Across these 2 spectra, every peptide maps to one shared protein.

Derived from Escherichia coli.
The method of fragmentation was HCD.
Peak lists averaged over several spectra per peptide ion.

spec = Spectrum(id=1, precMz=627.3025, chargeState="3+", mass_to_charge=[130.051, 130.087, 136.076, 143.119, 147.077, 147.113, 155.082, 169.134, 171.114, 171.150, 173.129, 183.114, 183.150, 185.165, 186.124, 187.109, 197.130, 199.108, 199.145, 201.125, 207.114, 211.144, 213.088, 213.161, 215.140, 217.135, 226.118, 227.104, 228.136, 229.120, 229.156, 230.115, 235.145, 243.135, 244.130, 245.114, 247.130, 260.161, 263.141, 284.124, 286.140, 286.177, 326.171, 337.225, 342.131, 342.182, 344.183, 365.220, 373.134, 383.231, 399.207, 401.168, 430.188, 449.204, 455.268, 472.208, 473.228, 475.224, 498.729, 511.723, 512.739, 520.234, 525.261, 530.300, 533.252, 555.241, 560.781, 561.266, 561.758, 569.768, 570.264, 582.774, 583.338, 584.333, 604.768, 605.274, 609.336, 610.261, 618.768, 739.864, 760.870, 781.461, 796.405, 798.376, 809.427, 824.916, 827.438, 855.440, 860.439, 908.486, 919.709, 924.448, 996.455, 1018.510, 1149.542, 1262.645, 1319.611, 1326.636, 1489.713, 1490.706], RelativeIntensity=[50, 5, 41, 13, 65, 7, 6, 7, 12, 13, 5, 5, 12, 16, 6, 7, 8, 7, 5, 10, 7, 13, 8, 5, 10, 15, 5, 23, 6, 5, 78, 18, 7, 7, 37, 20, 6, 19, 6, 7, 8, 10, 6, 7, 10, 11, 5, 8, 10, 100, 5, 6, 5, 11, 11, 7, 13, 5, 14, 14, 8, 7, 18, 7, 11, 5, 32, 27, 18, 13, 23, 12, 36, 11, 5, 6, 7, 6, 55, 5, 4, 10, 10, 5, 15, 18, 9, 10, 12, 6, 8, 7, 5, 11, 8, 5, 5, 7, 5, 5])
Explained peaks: y1 at 147.077, y2 at 260.161, b2 at 171.114, b3 at 286.140, b4 at 401.168, b5 at 472.208, b12 at 1326.636, b13 at 1489.713, y1-NH3 at 130.051, y2-NH3 at 243.135, y8-H2O^2 at 525.261, a2 at 143.119, immonium Y at 136.076, b13 iso1 at 1490.706
Top hit: VADDAPLMERVEYMLQ
Match confidence: 0.99

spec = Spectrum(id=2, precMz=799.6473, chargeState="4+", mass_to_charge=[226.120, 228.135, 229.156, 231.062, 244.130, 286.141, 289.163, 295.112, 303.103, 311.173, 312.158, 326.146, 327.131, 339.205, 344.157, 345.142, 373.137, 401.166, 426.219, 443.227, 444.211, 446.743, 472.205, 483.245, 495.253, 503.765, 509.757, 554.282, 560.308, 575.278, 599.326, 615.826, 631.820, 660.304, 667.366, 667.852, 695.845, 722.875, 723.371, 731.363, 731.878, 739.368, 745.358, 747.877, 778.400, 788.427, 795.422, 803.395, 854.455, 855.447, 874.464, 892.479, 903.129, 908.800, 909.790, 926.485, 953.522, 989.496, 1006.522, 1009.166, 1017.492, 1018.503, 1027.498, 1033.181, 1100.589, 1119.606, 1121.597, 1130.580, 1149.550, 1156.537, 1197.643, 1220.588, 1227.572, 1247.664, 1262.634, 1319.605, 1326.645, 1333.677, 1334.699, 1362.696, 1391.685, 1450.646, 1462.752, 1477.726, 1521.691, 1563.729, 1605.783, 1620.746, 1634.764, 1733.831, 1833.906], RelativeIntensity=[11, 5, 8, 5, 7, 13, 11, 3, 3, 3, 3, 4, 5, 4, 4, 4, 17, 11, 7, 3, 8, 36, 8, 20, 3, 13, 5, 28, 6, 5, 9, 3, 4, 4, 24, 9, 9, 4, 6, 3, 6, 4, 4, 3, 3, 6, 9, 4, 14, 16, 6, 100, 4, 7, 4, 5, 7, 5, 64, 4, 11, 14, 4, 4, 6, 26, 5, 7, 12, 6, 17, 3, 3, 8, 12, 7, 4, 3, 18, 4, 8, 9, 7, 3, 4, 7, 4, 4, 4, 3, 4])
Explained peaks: y3 at 289.163, y4 at 426.219, y5 at 483.245, y6 at 554.282, y7 at 667.366, y8 at 795.422, y9 at 892.479, y9^2 at 446.743, y10 at 1006.522, y10^2 at 503.765, y11 at 1119.606, y11^2 at 560.308, y12 at 1247.664, y13 at 1334.699, y13^2 at 667.852, y14 at 1462.752, y14^2 at 731.878, y15^2 at 788.427, y24^2 at 1362.696, y24^3 at 908.800, y27^3 at 1009.166, b3 at 286.141, b4 at 401.166, b5 at 472.205, b12 at 1326.645, b13^2 at 745.358, b14 at 1620.746, b15 at 1733.831, y8-NH3 at 778.400, y10-NH3 at 989.496, y10-NH3^2 at 495.253, y12-NH3^2 at 615.826, y14-H2O^2 at 722.875, y14-NH3^2 at 723.371, a5 at 444.211, internal PQ at 226.120, internal IN at 228.135, internal DD at 231.062, internal YM at 295.112, internal QSQ-H2O at 326.146, internal PQL at 339.205, internal QSQ at 344.157, internal ADDA at 373.137, internal SQIN at 443.227
Top hit: VADDAPLMERVEYMLQSQINPQLAGHGGR
Match confidence: 0.99

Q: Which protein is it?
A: Fe/S biogenesis protein NfuA (nfuA, P63020).

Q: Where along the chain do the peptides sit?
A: VADDAPLMERVEYMLQ (101-116), VADDAPLMERVEYMLQSQINPQLAGHGGR (101-129).

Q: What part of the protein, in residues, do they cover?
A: Of 191 residues, they cover 29 (15%).